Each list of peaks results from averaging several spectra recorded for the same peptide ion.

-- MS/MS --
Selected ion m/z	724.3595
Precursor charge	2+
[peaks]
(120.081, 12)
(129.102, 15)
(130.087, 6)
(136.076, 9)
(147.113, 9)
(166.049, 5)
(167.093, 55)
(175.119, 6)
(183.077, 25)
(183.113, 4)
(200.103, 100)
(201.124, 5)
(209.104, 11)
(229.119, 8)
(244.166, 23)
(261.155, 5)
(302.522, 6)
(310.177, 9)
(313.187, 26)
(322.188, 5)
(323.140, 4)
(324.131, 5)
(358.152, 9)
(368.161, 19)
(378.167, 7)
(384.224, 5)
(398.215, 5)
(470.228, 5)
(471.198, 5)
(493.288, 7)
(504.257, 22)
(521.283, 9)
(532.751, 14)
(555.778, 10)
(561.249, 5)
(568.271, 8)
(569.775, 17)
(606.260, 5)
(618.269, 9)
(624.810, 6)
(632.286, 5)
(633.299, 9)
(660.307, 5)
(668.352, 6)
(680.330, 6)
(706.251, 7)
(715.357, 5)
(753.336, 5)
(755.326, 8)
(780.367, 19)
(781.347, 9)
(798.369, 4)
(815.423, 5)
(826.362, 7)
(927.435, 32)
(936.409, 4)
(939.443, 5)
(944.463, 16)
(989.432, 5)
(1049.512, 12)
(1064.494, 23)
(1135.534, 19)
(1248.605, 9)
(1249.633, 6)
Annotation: F immonium = 120.081, y1-H2O = 129.102, y1-NH3 = 130.087, Y immonium = 136.076, y1 = 147.113, b2-NH3 = 183.077, b2 = 200.103, int. AH = 209.104, y2 = 310.177, b3 = 313.187, int. IAH = 322.188, int. EH[+57.0215] = 324.131, int. H[+57.0215]Y = 358.152, b4 = 384.224, int. FEH[+57.0215] = 471.198, a5 = 493.288, y3 = 504.257, b5 = 521.283, y7(2+) = 532.751, int. HFFE = 561.249, y8(2+) = 568.271, b9(2+) = 569.775, int. FFEH[+57.0215] = 618.269, y9(2+) = 624.810, y4 = 633.299, b6 = 668.352, y10-NH3(2+) = 680.330, p-H2O(2+) = 715.357, y5 = 780.367, b7 = 815.423, y6 = 927.435, b8 = 944.463, y7 = 1064.494, y8 = 1135.534
Call: AQIAHFFEH[+57.0215]YK 0.99
Mods: carbamidomethylation on H9
Share of listed intensity explained: 65%
Bonds covered: 9 of 10
Protein: Inorganic pyrophosphatase (ppa, P0A7A9)
Species: Escherichia coli

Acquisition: The sample was obtained from Escherichia coli. The technique used to fragment the peptides was HCD.